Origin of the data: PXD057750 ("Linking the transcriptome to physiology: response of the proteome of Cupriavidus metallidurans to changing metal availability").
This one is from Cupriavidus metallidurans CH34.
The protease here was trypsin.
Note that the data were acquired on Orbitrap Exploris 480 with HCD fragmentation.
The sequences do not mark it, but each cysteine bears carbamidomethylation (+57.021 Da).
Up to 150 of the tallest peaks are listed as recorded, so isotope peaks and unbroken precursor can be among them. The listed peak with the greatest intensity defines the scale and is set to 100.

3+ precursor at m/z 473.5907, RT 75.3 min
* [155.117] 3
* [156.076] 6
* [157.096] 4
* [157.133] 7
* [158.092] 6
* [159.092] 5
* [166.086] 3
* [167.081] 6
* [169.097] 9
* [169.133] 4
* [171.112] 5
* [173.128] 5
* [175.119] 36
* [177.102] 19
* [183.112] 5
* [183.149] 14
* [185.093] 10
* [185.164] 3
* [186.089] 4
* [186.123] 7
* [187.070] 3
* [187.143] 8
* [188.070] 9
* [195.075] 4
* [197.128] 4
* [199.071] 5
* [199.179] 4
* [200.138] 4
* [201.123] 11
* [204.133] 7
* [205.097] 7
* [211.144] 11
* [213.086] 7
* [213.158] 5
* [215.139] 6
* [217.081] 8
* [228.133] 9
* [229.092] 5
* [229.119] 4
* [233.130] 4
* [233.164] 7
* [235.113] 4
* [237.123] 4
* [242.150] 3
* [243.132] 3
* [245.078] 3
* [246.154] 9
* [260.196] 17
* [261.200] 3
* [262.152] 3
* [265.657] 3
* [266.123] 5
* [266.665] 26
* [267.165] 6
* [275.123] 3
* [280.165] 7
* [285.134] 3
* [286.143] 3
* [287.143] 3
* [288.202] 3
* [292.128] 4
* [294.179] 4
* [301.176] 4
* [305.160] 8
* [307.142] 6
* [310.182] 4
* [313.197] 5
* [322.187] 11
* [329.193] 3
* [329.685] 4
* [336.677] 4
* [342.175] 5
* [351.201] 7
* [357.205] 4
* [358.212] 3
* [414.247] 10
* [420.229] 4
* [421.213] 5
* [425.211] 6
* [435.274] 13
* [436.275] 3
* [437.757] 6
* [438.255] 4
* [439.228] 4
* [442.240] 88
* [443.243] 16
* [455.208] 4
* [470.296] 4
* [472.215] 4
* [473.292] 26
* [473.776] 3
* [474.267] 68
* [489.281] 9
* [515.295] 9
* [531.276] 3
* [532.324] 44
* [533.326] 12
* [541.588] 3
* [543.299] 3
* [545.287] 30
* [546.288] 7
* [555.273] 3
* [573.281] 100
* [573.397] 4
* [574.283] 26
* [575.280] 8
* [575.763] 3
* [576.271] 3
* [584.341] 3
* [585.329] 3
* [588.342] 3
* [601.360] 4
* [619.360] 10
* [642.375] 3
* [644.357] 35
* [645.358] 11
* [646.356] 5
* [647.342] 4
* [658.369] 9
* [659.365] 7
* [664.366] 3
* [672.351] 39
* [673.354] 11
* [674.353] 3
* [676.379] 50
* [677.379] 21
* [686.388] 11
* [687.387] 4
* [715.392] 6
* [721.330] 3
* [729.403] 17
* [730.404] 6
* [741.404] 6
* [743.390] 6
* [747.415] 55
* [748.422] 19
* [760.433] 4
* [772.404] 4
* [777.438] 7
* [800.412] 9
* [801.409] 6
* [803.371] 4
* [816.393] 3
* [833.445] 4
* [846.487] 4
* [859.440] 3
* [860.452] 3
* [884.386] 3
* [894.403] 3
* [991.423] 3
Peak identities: 175.119 -> y(1) +R, 322.187 -> y(2) +F, 435.274 -> y(3) +L, 532.324 -> y(4) +P, 266.665 -> y(4)(2+), 619.360 -> y(5) +S, 310.182 -> y(5)(2+), 676.379 -> y(6) +G, 747.415 -> y(7) +A, 846.487 -> y(8) +V, 313.197 -> b(3) +RGV, 442.240 -> b(4) +E, 573.281 -> b(5) +M, 287.143 -> b(5)(2+), 672.351 -> b(6) +V, 336.677 -> b(6)(2+), 743.390 -> b(7) +A, 800.412 -> b(8) +G, 158.092 -> y(1)-NH3, 305.160 -> y(2)-NH3, 515.295 -> y(4)-NH3, 301.176 -> y(5)-H2O(2+), 658.369 -> y(6)-H2O, 329.685 -> y(6)-H2O(2+), 729.403 -> y(7)-H2O, 425.211 -> b(4)-NH3, 555.273 -> b(5)-H2O, 414.247 -> a(4), 545.287 -> a(5), 644.357 -> a(6), 715.392 -> a(7), 157.096 -> int. GV, 167.081 -> int. SP-H2O, 171.112 -> int. VA, 183.149 -> int. PL-CO, 185.093 -> int. SP, 201.123 -> int. VE-CO, 211.144 -> int. PL, 228.133 -> int. VAG, 229.119 -> int. VE, 358.212 -> int. PLF, 267.165 -> y(4)(2+) iso1, 436.275 -> y(3) iso1, 443.243 -> b(4) iso1, 533.326 -> y(4) iso1, 546.288 -> a(5) iso1, 574.283 -> b(5) iso1, 645.358 -> a(6) iso1, 646.356 -> a(6) iso2, 673.354 -> b(6) iso1, 674.353 -> b(6) iso2, 677.379 -> y(6) iso1, 730.404 -> y(7)-H2O iso1, 748.422 -> y(7) iso1, 801.409 -> b(8) iso1
Proposed sequence: RGVEMVAGSPLFR
Confidence: near certain
Monoisotopic mass: 1417.7500 Da; From protein: UspA, universal stress protein (Tn6050) (uspA11, Q1LEG3); Location: 182-194; Taxon: Cupriavidus metallidurans